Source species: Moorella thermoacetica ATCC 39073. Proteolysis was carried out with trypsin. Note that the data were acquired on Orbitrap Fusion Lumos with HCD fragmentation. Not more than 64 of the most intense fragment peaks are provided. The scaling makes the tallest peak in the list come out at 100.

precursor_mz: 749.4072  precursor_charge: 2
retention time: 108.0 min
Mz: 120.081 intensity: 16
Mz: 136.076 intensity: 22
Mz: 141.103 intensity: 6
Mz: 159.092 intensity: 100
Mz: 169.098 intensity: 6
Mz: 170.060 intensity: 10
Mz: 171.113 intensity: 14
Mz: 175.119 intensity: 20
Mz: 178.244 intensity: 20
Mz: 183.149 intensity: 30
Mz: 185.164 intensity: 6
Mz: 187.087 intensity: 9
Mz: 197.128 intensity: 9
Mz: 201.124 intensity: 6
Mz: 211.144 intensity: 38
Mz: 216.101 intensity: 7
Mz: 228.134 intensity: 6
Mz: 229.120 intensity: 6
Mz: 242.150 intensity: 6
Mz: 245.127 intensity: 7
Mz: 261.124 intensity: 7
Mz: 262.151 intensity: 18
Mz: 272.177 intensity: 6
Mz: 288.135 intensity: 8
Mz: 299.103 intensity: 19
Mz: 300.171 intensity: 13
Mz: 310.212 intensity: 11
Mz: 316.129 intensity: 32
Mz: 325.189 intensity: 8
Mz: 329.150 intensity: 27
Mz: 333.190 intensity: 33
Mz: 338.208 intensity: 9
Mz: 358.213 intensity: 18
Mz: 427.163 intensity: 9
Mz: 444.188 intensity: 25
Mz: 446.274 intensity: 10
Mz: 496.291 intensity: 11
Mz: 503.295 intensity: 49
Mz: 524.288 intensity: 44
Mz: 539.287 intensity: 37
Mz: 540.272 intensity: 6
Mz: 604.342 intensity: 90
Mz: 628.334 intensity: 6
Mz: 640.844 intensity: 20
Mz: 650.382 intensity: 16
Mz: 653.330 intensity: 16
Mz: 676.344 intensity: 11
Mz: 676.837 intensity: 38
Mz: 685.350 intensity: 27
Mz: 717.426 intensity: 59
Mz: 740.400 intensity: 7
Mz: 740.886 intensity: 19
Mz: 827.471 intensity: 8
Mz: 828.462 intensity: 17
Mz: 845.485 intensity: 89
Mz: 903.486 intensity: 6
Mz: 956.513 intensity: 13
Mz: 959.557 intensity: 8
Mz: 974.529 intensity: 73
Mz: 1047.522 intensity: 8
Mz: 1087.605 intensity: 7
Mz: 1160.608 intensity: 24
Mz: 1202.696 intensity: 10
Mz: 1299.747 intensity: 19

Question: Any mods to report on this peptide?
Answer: Yes - cyclisation to pyroglutamate on the N-terminus.

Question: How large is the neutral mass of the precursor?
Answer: Result 1496.800 Da; calc: (m/z − 1.00728) × 2.

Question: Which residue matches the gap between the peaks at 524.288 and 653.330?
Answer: Gap 129.042: glutamate (E), residue mass 129.043.

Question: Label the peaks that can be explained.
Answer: y1 175.119, y2 262.151, y3 333.190, y4 446.274, y5 503.295, y6 604.342, y7 717.426, y8 845.485, y9 974.529, y10 1160.608, b3 338.208, b4 524.288, b5 653.330, y2-NH3 245.127, y8-H2O 827.471, y8-NH3 828.462, y9-H2O 956.513, a2 197.128, a3 310.212, a4 496.291, p-H2O^2+ 740.400, internal GL 171.113, internal QI 242.150, internal IW-CO 272.177, internal WE-CO 288.135, internal IW 300.171, internal WE 316.129, internal WEQ 444.188, imm(W) 159.092

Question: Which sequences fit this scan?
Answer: [-17.0265]-QLIWEQITGLASR, 0.99

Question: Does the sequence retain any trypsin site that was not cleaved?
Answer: The peptide contains none.

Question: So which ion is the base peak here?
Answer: Assignment for m/z 159.092: imm(W), i.e. the immonium ion of tryptophan.

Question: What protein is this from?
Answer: Glycine--tRNA ligase beta subunit (glyS, Q2RKV5), residues 222 to 234; it is shared, with other genes numbering 1.